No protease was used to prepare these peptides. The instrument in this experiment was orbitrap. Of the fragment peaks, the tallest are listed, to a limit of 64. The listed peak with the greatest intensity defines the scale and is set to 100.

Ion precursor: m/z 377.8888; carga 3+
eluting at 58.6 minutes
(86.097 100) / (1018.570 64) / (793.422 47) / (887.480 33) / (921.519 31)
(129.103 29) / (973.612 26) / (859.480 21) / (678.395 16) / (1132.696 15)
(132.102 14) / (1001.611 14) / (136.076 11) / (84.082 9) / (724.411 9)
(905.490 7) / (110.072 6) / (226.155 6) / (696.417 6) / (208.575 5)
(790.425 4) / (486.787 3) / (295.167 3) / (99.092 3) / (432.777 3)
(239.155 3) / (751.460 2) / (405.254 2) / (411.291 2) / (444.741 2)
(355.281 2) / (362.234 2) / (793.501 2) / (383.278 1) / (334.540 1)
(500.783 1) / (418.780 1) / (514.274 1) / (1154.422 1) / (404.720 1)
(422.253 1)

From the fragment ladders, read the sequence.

The neutral mass calculated from the precursor m/z 377.8888 and charge 3+ is 1130.645 Da.

We read the y series from the C-terminus, starting from water plus a proton (19.018):
y1 132.102: +113.084 = L/I
y2 295.167: +163.065 = Y
y? 678.395: +383.228 = an open gap
y? 793.422: +115.027 = D
y? 921.519: +128.097 = K
y? 1018.570: +97.051 = P
From the last y ion up to MH+: 113.08 = L/I

These singly charged ions give only part of the sequence: LPKD(383.228 Da)YL. Leu and Ile weigh the same, so both are written L.

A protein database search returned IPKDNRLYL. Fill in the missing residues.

383.228 = NRL (calculated 383.228)
Calculated mass 1130.645 Da; observed 1130.645 Da.

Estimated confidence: 99%
Matched peaks: 132.102 -> y1 +L | 295.167 -> y2 +Y | 678.395 -> y5 +NRL | 793.422 -> y6 +D | 921.519 -> y7 +K | 1018.570 -> y8 +P | 724.411 -> b6 | 500.783 -> b8^2 +LY | 696.417 -> a6 | 226.155 -> int PK | 514.274 -> int KDNR | 84.082 -> K-NH3 immonium | 86.097 -> L/I immonium | 136.076 -> Y immonium